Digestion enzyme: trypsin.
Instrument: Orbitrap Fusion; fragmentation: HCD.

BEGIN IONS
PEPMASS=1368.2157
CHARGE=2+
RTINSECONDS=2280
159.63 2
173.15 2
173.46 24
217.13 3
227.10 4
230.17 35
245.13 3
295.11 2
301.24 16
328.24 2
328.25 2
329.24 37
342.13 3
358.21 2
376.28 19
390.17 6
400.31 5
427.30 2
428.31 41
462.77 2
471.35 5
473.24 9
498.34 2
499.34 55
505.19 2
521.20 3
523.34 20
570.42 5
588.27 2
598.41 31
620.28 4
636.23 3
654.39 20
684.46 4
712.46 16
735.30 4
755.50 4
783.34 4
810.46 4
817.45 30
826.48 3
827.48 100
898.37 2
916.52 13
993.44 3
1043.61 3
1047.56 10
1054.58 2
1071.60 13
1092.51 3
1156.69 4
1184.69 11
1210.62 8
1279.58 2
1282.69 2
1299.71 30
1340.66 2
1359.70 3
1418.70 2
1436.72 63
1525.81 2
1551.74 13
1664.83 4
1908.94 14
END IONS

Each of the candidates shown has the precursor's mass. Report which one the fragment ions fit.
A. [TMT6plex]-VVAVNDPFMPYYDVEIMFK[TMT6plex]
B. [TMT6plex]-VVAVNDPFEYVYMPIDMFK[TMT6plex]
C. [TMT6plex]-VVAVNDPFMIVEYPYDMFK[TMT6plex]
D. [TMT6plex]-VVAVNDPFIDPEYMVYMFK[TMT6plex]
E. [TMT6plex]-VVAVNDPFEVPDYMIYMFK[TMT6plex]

[TMT6plex]-VVAVNDPFIDPEYMVYMFK[TMT6plex] (D). Ion matches (b and y): 14 for A, 12 for B, 12 for C, 21 for D and 15 for E.

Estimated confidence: 99%
Labelled peaks:
217.13  int. PF-CO
227.10  int. PE
230.17  whole tag
245.13  int. PF
295.11  int. YM
301.24  a1
329.24  b1
342.13  int. DPE
358.21  int. PFI
376.28  y1
390.17  int. PEY
400.31  a2
428.31  b2
471.35  a3
473.24  int. DPFI
499.34  b3
505.19  int. DPEY
521.20  int. PEYM
523.34  y2
570.42  a4
598.41  b4
620.28  int. PEYMV
654.39  y3
684.46  a5
712.46  b5
783.34  int. PEYMVY
810.46  b6-NH3
817.45  y4
827.48  b6
916.52  y5
1043.61  a8
1047.56  y6
1054.58  b8-NH3
1071.60  b8
1156.69  a9
1184.69  b9
1210.62  y7
1282.69  b10-NH3
1299.71  b10
1359.70  prec-NH3^2
1418.70  y9-H2O
1436.72  y9
1525.81  b12
1551.74  y10
1664.83  y11
1908.94  y13